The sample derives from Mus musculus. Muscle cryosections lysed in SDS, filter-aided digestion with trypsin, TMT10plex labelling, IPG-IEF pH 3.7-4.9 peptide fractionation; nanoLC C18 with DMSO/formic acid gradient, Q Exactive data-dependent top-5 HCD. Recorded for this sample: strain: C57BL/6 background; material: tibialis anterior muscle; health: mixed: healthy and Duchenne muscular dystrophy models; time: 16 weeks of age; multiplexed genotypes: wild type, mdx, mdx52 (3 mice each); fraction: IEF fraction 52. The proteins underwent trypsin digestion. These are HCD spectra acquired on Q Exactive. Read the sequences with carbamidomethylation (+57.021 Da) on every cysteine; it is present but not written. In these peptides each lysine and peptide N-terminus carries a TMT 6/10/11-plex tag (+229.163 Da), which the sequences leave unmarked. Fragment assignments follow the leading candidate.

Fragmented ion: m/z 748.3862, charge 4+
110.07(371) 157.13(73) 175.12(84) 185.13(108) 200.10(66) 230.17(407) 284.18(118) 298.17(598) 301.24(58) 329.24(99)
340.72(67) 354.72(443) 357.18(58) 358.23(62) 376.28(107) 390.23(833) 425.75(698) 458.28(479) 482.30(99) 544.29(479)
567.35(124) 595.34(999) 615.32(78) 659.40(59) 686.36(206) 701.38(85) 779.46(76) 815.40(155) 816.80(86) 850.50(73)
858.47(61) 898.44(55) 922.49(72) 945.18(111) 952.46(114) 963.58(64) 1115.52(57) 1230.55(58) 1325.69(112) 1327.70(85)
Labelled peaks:
y1 +R: 175.12
y5: 544.29
y6 +A: 615.32
y7 +A: 686.36
y8 +E: 815.40
y9 +H: 952.46
y10 +Y: 1115.52
y11 +D: 1230.55
b1 +V: 329.24
b2 +E: 458.28
b3 +H: 595.34
b3++: 298.17
b4++ +I: 354.72
b5 +A: 779.46
b5++: 390.23
b6 +A: 850.50
b6++: 425.75
b7 +L: 963.58
b7++: 482.30
a1: 301.24
a3: 567.35
int IA-CO: 157.13
int IA: 185.13
int AQ: 200.10
int ELN: 357.18
imm H: 110.07
intact tag: 230.17
Peptide call: VEHIAALAQELNELDYHEAASVNS(-18.01)R (tentative, 45%) / VEHIAALAQELNELDYHEAAS(-18.01)VNSR (tentative, 45%) / something else (speculative, 10%)
From protein: Alpha-actinin-3 (Actn3, O88990)
Species: Mus musculus
Observed mass: 2989.516 Da